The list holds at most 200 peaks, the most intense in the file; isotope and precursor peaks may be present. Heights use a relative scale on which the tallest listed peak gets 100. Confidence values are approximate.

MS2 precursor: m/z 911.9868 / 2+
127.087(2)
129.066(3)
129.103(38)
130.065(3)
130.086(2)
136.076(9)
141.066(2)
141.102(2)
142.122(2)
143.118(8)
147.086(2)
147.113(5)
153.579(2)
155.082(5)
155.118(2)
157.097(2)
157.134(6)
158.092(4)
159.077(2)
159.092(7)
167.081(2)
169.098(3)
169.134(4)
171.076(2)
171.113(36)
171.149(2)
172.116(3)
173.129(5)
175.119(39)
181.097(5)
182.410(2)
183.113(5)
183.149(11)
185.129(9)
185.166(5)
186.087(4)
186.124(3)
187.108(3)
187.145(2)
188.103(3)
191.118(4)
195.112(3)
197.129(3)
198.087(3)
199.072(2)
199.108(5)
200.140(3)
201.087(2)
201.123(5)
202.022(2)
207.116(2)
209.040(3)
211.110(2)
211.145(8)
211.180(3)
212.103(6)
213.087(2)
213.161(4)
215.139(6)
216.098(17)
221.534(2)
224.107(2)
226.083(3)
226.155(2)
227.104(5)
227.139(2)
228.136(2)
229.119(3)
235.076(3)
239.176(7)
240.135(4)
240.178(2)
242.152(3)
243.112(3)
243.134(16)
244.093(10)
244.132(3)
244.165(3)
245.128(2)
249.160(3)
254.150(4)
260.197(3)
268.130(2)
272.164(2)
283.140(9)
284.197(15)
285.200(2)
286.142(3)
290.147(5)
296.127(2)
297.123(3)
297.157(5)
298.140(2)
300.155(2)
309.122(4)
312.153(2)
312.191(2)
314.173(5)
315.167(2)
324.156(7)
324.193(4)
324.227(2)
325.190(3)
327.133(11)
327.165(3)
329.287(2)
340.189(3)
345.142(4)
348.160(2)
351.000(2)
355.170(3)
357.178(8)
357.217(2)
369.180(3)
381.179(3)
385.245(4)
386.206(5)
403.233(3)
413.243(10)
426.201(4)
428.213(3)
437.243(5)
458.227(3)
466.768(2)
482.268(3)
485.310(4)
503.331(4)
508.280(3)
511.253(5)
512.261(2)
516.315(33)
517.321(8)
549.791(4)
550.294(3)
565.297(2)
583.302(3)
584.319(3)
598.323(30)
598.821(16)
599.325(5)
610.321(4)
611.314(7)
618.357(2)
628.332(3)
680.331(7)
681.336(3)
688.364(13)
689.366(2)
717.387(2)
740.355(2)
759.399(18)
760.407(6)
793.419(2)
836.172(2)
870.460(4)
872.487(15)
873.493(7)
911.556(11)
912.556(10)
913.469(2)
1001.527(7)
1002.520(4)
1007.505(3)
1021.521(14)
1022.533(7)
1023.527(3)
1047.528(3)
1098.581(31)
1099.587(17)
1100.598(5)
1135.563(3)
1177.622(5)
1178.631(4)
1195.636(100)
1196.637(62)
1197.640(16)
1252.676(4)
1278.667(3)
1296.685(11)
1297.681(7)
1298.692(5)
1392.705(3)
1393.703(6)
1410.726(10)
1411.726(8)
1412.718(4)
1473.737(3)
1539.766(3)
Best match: VALENTPPELAGDIIDR - 99%
Calculated mass: 1821.9472 Da; Matched intensity: 64%; Bond coverage: 14 of 16; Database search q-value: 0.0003; Species: Nitrospira moscoviensis; Stretches of unproven order: V1-A2, G12-D13
Annotation:
- 175.119: y1
- 290.147: y2
- 403.233: y3
- 516.315: y4
- 688.364: y6
- 759.399: y7
- 872.487: y8
- 1001.527: y9
- 1098.581: y10
- 549.791: y10^2
- 1195.636: y11
- 598.323: y11^2
- 1296.685: y12
- 1410.726: y13
- 1539.766: y14
- 171.113: b2
- 284.197: b3
- 413.243: b4
- 628.332: b6
- 158.092: y1-17
- 386.206: y3-17
- 1177.622: y11-18
- 1278.667: y12-18
- 1392.705: y13-18
- 1393.703: y13-17
- 610.321: b6-18
- 143.118: a2
- 385.245: a4
- 129.066: internal AG
- 157.134: internal AL-28
- 181.097: internal TP-18
- 185.129: internal AL
- 188.103: internal NT-28
- 195.112: internal PP
- 198.087: internal NT-18
- 199.108: internal TP
- 201.123: internal DI-28
- 215.139: internal LE-28
- 216.098: internal NT
- 226.083: internal EN-18
- 227.104: internal PE
- 229.119: internal DI
- 242.152: internal LAG
- 243.134: internal LE
- 244.093: internal EN
- 286.142: internal GDI
- 314.173: internal ALE
- 324.156: internal PPE
- 327.133: internal ENT-18
- 340.189: internal PEL
- 345.142: internal ENT
- 357.178: internal LEN
- 428.213: internal ALEN
- 437.243: internal PPEL
- 458.227: internal LENT
- 508.280: internal PPELA
- 565.297: internal PPELAG
- 172.116: b2 13C
- 285.200: b3 13C
- 517.321: y4 13C
- 550.294: y10^2 13C
- 598.821: y11^2 13C
- 599.325: y11^2 13C2
- 689.366: y6 13C
- 760.407: y7 13C
- 873.493: y8 13C
- 1099.587: y10 13C
- 1100.598: y10 13C2
- 1178.631: y11-18 13C
- 1196.637: y11 13C
- 1197.640: y11 13C2
- 1297.681: y12 13C
- 1298.692: y12 13C2
- 1411.726: y13 13C
- 1412.718: y13 13C2

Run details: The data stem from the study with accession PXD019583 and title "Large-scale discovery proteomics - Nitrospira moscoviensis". Organism: Nitrospira moscoviensis. The sample: strain: M-1; genome: NZ_CP011801.1; material: cells; medium: NOB mineral salts medium with nitrite; setting: membrane bioreactor, steady state; extract: membrane protein fraction (DDM solubilised). The peptides result from digestion with trypsin. Which instrument? Q Exactive.